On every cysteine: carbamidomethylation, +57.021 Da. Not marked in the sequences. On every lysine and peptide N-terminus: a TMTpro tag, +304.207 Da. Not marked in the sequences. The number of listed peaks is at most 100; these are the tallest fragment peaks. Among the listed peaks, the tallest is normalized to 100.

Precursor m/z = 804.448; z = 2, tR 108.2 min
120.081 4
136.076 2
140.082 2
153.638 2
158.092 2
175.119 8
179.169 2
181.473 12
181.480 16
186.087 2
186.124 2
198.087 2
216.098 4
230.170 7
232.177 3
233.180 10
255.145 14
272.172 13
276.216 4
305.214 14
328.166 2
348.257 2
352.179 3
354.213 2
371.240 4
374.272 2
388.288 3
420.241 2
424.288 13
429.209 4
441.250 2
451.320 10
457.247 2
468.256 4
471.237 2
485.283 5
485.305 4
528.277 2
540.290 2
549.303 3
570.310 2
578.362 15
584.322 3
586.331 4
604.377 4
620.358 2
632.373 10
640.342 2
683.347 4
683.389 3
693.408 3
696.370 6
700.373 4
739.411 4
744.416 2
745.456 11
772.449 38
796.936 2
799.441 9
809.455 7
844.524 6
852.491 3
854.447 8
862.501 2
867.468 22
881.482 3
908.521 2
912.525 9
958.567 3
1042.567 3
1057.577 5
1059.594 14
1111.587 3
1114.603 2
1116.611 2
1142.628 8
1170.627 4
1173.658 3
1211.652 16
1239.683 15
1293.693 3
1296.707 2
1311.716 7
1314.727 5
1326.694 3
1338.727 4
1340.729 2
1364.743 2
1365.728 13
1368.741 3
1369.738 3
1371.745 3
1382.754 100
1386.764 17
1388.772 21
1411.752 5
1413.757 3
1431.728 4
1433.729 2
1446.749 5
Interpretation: PM(+15.99)FIVNTNVPR (0.99)
Cleavages seen: 9 of 10; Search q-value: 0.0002
Peak identities: 120.081 is imm F, 158.092 is y1-NH3, 175.119 is y1, 255.145 is y2-NH3, 272.172 is y2, 305.214 is tag ion, 354.213 is y3-NH3, 371.240 is y3, 374.272 is a1, 468.256 is y4-NH3, 485.283 is y4, 485.305 is b2-CH4SO, 549.303 is b2, 586.331 is y5, 632.373 is b3-CH4SO, 683.347 is y6-NH3, 696.370 is b3, 700.373 is y6, 745.456 is b4-CH4SO, 772.449 is p-CH4SO++, 799.441 is y7, 809.455 is b4, 844.524 is b5-CH4SO, 908.521 is b5, 912.525 is y8, 958.567 is b6-CH4SO, 1042.567 is y9-NH3, 1059.594 is y9, 1142.628 is y10-CH4SO, 1173.658 is b8-CH4SO

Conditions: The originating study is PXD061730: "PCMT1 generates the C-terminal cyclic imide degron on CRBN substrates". The study's record names Homo sapiens and Mus musculus. Experimental condition: run type: fraction series; material: hippocampus; tmt channels: wild type and Crbn knockout mice (4 each); fraction: 4. The sample was digested using trypsin. Instrument: Orbitrap Eclipse, HCD.